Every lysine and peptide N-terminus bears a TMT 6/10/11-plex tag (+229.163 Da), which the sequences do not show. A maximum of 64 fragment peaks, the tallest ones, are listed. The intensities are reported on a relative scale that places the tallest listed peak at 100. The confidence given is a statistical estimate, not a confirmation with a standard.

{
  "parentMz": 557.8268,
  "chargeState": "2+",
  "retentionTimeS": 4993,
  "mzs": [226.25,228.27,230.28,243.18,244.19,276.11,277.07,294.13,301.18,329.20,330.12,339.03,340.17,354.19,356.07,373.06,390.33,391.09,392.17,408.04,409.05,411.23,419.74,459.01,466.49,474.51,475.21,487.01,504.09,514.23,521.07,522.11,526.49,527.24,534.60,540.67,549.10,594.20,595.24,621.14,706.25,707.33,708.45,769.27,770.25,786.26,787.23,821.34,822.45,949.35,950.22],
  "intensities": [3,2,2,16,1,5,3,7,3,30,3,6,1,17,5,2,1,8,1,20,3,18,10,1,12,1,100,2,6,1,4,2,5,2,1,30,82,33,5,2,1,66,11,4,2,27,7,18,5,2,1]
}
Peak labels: y2 +QF 294.13 | y3 +N 408.04 | y4 +I 521.07 | y7 +PPA 786.26 | b1 +V 329.20 | b4 +PPA 594.20 | b5 +I 707.33 | b6 +N 821.34 | b7 +Q 949.35 | y3-NH3 391.09 | y4-NH3 504.09 | y7-NH3 769.27 | a1 301.18 | prec-H2O^2+ 549.10 | y3-NH3 M+1 392.17 | y3 M+1 409.05 | b4 M+1 595.24 | b5 M+1 708.45 | y7-NH3 M+1 770.25 | y7 M+1 787.23 | b6 M+1 822.45 | b7 M+1 950.22
Candidate sequences: {"VPPAINQF": "99%"}
Calculated monoisotopic mass: 1113.6385 Da
Precursor error: +0.5 ppm
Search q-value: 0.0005
Source protein: Large ribosomal subunit protein eL8 (RPL7A, P62424)
Protein positions: 76-83
Species: Homo sapiens
Measured neutral mass: 1113.639 Da
Peptide ends: one end was not made by the enzyme

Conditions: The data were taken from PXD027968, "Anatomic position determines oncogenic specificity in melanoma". The sample is from Homo sapiens. Experimental condition: strain: WM3918; material: melanoma cells; genotype: CRKL overexpression; extract: anti-V5 immunoprecipitation; multiplexed groups: V5-tagged CRKL bait (6 replicates) and untagged CRKL control (5 replicates). Enzymatic digestion was performed using trypsin. MS2 spectra: CID, acquired on Orbitrap Fusion Lumos. Fragment tolerance: 0.5 m/z.